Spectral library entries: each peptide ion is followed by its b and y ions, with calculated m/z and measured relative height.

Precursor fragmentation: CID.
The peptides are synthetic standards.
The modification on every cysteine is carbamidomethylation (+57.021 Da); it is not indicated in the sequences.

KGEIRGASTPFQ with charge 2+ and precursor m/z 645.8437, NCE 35
294.1448  12 <y2>
315.1663  5 <b3>
391.1976  60 <y3>
428.2504  2 <b4>
450.7485  3 <b9++>
492.2453  10 <y4>
499.2749  9 <b10++>
572.8091  100 <b11++>
579.2773  3 <y5>
581.7962  9 <y11++>
584.3515  10 <b5>
707.3359  4 <y7>
712.4100  13 <b7>
799.4421  6 <b8>
863.4370  5 <y8>
900.4897  48 <b9>
976.5211  14 <y9>
1105.5636  3 <y10>
1144.6110  29 <b11>
1162.5851  26 <y11>

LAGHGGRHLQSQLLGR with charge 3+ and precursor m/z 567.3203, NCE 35
175.1190  2 <y1>
185.1284  2 <b2>
345.2245  5 <y3>
379.2088  10 <b4>
393.7095  7 <b8++>
401.2325  2 <y7++>
436.2303  12 <b5>
450.2516  12 <b9++>
457.7745  12 <y8++>
458.3085  12 <y4>
493.2518  10 <b6>
514.2808  20 <b10++>
526.3040  10 <y9++>
557.7969  93 <b11++>
586.3671  10 <y5>
604.3546  5 <y10++>
621.8262  7 <b12++>
632.8653  20 <y11++>
649.3528  7 <b7>
661.3760  100 <y12++>
673.3992  17 <y6>
678.3682  12 <b13++>
729.9055  17 <y13++>
734.9102  73 <b14++>
758.4162  51 <y14++>
763.4210  12 <b15++>
786.4118  10 <b8>
793.9348  10 <y15++>
801.4577  22 <y7>
899.4958  2 <b9>
914.5418  5 <y8>

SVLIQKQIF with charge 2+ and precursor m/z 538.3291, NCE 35
166.0863  19 <y1>
187.1077  9 <b2>
279.1703  12 <y2>
300.1918  25 <b3>
399.2476  38 <b7++>
407.2289  6 <y3>
413.2758  19 <b4>
445.2789  34 <y7++>
455.7896  100 <b8++>
663.3824  34 <y5>
669.4294  6 <b6>
776.4665  22 <y6>
797.4880  56 <b7>
889.5505  22 <y7>
910.5720  69 <b8>

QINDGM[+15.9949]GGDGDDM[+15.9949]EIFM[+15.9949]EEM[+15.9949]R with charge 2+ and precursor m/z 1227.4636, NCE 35
451.1969  6 <y3>
471.2198  2 <b4>
580.2396  17 <y4>
675.2767  3 <b6>
727.2750  30 <y5>
747.2833  2 <y11++>
789.3196  3 <b8>
833.3075  2 <y13++>
874.3433  100 <y6>
890.3290  3 <y15++>
904.3465  8 <b9>
961.3680  3 <b10>
963.8467  3 <y16++>
987.4274  23 <y7>
992.3574  17 <y17++>
1049.8708  13 <y18++>
1076.3949  5 <b11>
1106.8923  30 <y19++>
1116.4700  12 <y8>
1163.4343  19 <y20++>
1191.4219  14 <b12>
1263.5054  17 <y9>
1338.4573  2 <b13>
1378.5323  21 <y10>
1467.4999  3 <b14>
1493.5593  7 <y11>
1550.5808  34 <y12>
1580.5840  10 <b15>
1665.6077  10 <y13>
1722.6292  6 <y14>
1727.6523  3 <b16>
1779.6506  16 <y15>
1874.6877  2 <b17>
1926.6860  1 <y16>
1983.7075  6 <y17>

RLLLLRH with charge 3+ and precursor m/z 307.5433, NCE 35
156.0768  18 <y1>
213.1346  8 <y3++>
270.1924  27 <b2>
312.1779  6 <y2>
326.2187  2 <y5++>
383.2765  100 <b3>
425.2619  40 <y3>
496.3606  14 <b4>
538.3460  8 <y4>
609.4446  1 <b5>

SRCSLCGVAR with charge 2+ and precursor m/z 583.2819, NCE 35
175.1190  10 <y1>
244.1404  15 <b2>
246.1561  53 <y2>
338.1840  2 <y6++>
345.2245  4 <y3>
382.6625  2 <b6++>
402.2459  19 <y4>
404.1711  5 <b3>
411.1733  3 <b7++>
460.7075  12 <b8++>
461.7153  8 <y8++>
491.2031  4 <b4>
496.2260  4 <b9++>
539.7659  12 <y9++>
562.2766  65 <y5>
604.2872  10 <b5>
675.3607  21 <y6>
762.3927  33 <y7>
764.3178  10 <b6>
821.3393  15 <b7>
920.4077  100 <b8>
922.4233  70 <y8>
991.4448  34 <b9>